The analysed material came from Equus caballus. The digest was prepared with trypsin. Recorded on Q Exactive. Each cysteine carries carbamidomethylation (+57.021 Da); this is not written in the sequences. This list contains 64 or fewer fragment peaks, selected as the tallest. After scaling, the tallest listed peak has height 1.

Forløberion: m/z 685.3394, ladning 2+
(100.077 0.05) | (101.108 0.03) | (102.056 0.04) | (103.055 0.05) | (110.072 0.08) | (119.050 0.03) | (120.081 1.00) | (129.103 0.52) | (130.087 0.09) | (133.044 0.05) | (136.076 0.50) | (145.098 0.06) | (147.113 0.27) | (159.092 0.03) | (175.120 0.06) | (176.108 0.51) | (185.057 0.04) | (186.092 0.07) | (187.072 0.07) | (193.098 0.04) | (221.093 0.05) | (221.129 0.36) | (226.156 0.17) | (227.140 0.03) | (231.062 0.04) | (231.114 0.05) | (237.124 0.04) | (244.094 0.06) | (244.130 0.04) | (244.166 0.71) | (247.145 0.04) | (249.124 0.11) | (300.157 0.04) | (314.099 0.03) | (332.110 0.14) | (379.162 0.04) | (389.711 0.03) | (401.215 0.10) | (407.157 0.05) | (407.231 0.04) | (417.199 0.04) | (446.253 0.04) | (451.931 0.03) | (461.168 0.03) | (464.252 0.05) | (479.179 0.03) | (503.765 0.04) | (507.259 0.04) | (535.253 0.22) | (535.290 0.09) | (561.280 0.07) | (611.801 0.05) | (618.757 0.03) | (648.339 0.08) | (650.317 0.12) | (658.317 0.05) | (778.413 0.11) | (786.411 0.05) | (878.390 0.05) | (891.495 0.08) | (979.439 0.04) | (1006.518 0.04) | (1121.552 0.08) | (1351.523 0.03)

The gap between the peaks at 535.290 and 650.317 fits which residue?
The residue mass of aspartate (D) is 115.027, which matches the gap of 115.027.

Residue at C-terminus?
Lysine, symbol K.

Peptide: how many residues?
12 residues.

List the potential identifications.
FTN[Deamidated]DIKDAGYPK 0.99

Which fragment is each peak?
m/z 101.108: imm(K)
m/z 120.081: imm(F)
m/z 129.103: y1-H2O
m/z 130.087: y1-NH3
m/z 136.076: imm(Y)
m/z 147.113: y1
m/z 187.072: DA internal
m/z 193.098: GY-CO internal
m/z 221.093: GY internal
m/z 221.129: a2
m/z 226.156: y2-H2O
m/z 227.140: y2-NH3
m/z 231.062: N[Deamidated]D internal
m/z 231.114: b2-H2O
m/z 244.094: DAG internal
m/z 244.130: KD internal
m/z 244.166: y2
m/z 249.124: b2
m/z 314.099: TN[Deamidated]D-H2O internal
m/z 332.110: TN[Deamidated]D internal
m/z 389.711: y7 2+
m/z 407.157: DAGY internal
m/z 407.231: y3
m/z 446.253: y8 2+
m/z 461.168: b4-H2O
m/z 464.252: y4
m/z 479.179: b4
m/z 503.765: y9 2+
m/z 535.290: y5
m/z 561.280: y10 2+
m/z 611.801: y11 2+
m/z 650.317: y6
m/z 778.413: y7
m/z 891.495: y8
m/z 1006.518: y9
m/z 1121.552: y10